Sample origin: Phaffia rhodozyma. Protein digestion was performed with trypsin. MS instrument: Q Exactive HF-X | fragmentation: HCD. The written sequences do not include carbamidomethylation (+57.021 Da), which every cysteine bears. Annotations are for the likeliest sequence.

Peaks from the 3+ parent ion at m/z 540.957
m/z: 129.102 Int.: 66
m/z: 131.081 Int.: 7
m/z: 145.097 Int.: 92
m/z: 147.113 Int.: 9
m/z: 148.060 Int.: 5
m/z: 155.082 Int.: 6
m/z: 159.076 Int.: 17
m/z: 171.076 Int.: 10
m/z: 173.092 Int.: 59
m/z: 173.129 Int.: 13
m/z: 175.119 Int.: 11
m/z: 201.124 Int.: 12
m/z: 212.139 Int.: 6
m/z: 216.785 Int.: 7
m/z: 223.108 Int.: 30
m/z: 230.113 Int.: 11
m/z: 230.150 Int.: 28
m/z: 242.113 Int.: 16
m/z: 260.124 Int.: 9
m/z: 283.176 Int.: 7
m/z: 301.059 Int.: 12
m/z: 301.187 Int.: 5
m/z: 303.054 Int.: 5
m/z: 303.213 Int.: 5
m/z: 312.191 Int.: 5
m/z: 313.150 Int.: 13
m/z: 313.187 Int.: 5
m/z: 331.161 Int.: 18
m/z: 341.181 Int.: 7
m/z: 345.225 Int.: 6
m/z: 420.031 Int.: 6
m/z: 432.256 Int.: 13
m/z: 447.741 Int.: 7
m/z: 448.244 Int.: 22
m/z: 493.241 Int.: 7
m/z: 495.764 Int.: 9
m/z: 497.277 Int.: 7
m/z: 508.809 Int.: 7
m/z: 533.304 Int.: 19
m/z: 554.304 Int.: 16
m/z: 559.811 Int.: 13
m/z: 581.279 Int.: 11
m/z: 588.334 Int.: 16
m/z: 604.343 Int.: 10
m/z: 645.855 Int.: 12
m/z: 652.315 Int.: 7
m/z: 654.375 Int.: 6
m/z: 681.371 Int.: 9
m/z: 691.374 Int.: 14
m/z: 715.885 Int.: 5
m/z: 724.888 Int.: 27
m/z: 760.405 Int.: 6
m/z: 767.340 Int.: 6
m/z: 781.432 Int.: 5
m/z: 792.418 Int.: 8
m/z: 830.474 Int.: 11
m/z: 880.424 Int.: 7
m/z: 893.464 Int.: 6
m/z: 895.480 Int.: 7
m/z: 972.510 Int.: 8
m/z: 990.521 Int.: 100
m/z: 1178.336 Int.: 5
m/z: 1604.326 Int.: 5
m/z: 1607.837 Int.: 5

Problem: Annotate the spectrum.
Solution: y1 (175.119) | y3 (345.225) | y4 (432.256) | y5 (533.304) | y6 (604.343) | y7 (691.374) | y8 (792.418) | y9 (893.464) | y10 (990.521) | y10(2+) (495.764) | y11(2+) (559.811) | y13(2+) (645.855) | y14(2+) (681.371) | y15(2+) (724.888) | y16(2+) (760.405) | b2 (173.092) | b3 (260.124) | b4 (331.161) | y10-18 (972.510) | y15-18(2+) (715.885) | b2-18 (155.082) | b3-18 (242.113) | b4-18 (313.150) | a2 (145.097) | AS-28 internal (131.081) | AS internal (159.076) | TK-18 internal (212.139) | ASA internal (230.113) | TK internal (230.150) | ATK-18 internal (283.176) | ATK internal (301.187)

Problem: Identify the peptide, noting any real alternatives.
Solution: {"TASAATKPTTSATSAVR": "99%"}

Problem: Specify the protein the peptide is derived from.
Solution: M protein repeat protein (A0A0F7SW18), residues 251 to 267.

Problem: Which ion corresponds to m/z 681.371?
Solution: mz=681.371; ion=y14(2+); description=the last 14 residues (AATKPTTSATSAVR), charge 2+

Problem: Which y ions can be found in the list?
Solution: y1, y3, y4, y5, y6, y7, y8, y9, y10, y11, y13, y14, y15 and y16.